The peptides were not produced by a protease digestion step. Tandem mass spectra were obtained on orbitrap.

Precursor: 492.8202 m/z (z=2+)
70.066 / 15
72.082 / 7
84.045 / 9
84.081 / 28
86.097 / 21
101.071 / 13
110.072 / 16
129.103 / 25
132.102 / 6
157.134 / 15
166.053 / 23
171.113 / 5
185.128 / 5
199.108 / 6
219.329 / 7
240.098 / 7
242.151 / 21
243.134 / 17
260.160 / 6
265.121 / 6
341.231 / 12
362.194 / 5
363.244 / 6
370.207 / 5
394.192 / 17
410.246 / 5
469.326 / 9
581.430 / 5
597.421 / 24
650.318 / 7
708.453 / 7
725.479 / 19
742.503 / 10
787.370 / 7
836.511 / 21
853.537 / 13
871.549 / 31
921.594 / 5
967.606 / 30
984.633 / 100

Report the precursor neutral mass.
983.626 Da, found by subtracting 1.00728 from the m/z and multiplying the difference by 2.

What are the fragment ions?
Imm-Q-NH3	84.045
Imm-K-NH3	84.081
Imm-L/I	86.097
Imm-Q	101.071
y1+	132.102
a2+	157.134
b2+	185.128
y2-H2O+	242.151
y2-NH3+	243.134
y2+	260.160
b3+	341.231
b6++	363.244
y3-H2O+	370.207
b4+	469.326
b5+	597.421
b6-NH3+	708.453
b6+	725.479
b7-NH3+	836.511
b7+	853.537
parent+	984.633

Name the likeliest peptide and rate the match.
ALRKKQQL 99%

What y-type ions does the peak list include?
y1 and y2.

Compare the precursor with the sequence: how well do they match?
Since the calculated m/z is 492.8193, the error works out to +1.9 ppm.

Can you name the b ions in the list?
b2, b3, b4, b5, b6 and b7.

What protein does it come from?
Arf-GAP with GTPase, ANK repeat and PH domain-containing protein 3 (AGAP3, Q96P47), residues 251 to 258.